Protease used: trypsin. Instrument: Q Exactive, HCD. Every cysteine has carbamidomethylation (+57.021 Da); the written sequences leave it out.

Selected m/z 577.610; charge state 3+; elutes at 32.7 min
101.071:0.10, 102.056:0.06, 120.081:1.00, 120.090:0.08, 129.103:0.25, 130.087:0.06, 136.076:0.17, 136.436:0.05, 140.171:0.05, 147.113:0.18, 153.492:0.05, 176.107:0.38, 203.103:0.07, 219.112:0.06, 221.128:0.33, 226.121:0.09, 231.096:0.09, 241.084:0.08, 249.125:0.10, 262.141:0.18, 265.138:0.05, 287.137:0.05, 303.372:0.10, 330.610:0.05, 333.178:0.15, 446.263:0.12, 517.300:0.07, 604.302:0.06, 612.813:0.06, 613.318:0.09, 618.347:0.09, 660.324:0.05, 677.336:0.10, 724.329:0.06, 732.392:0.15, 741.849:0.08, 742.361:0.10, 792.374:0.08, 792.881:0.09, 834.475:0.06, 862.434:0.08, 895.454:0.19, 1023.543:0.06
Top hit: FTEESNKYNTALADK [0.99]
Mods: none; Elemental formula: C75H115N19O28; Theoretical neutral mass: 1729.8159 Da; Residues the ladder does not order: S5-N6
Fragment matches: [(120.081, "imm(F)"), (221.128, "a2"), (129.103, "y1-H2O"), (895.454, "y8"), (262.141, "y2"), (147.113, "y1"), (136.076, "imm(Y)"), (732.392, "y7"), (333.178, "y3"), (446.263, "y4"), (249.125, "b2"), (677.336, "y12++"), (613.318, "y11++ 13C"), (792.881, "y14++ 13C"), (618.347, "y6"), (741.849, "y13++"), (792.374, "y14++"), (517.300, "y5"), (1023.543, "y9"), (612.813, "y11++"), (604.302, "y11-NH3++"), (102.056, "imm(E)"), (130.087, "y1-NH3"), (287.137, "NTA internal")]